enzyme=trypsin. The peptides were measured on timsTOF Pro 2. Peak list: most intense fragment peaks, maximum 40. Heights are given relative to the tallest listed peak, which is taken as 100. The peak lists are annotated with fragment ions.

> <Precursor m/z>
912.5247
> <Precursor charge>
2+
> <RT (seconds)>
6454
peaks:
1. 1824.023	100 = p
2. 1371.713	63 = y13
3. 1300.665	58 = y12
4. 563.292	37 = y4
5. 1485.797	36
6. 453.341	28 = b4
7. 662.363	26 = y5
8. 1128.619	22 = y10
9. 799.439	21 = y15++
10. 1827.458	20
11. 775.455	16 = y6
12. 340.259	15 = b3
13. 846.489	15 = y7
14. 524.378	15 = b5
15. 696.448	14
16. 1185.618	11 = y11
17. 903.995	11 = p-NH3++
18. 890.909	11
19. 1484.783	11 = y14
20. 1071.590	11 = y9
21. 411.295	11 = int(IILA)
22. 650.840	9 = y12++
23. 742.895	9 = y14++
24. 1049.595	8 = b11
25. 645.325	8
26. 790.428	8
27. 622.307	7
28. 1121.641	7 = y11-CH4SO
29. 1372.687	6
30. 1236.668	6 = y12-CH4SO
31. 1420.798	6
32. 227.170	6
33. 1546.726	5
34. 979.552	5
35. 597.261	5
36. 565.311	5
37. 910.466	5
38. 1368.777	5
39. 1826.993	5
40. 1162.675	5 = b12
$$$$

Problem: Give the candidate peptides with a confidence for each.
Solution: LIILAN[Deamidated]GGPQALVQIM[Oxidation]R
P(correct): 0.98

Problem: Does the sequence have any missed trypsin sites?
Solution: No missed sites.

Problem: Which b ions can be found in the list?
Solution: b3, b4, b5, b11 and b12.

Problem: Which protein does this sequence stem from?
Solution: Junction plakoglobin (JUP, P14923), residues 304 to 320.

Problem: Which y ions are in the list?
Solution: y4, y5, y6, y7, y9, y10, y11, y12, y13, y14 and y15.